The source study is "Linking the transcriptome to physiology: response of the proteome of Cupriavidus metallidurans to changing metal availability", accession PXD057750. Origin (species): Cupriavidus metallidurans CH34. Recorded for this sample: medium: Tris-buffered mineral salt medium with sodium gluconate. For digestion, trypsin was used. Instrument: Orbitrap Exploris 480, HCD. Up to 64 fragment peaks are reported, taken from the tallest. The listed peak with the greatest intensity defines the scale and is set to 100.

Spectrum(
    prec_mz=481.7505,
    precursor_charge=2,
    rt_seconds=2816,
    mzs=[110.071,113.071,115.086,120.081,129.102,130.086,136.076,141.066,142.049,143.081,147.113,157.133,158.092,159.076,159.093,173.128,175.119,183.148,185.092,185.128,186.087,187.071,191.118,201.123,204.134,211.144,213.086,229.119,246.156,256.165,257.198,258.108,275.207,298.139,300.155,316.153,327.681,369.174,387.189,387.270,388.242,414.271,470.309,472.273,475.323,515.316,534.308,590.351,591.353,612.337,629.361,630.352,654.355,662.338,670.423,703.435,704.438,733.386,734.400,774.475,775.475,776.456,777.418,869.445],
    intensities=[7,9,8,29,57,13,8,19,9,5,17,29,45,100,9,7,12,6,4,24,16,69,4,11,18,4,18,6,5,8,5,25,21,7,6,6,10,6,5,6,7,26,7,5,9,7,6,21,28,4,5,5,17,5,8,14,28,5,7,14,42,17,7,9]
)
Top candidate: N(deam)AFNTPIGK, toss-up, 55%; alternatively NAFN(deam)TPIGK, toss-up, 40%
Too few site-determining ions to place the modification firmly.
Marked peaks, assuming the first:
120.081,Imm-F
129.102,y1-H2O
130.086,y1-NH3
147.113,y1
159.076,a2
187.071,b2
204.134,y2
414.271,y4
515.316,y5
612.337,y6-NH3
629.361,y6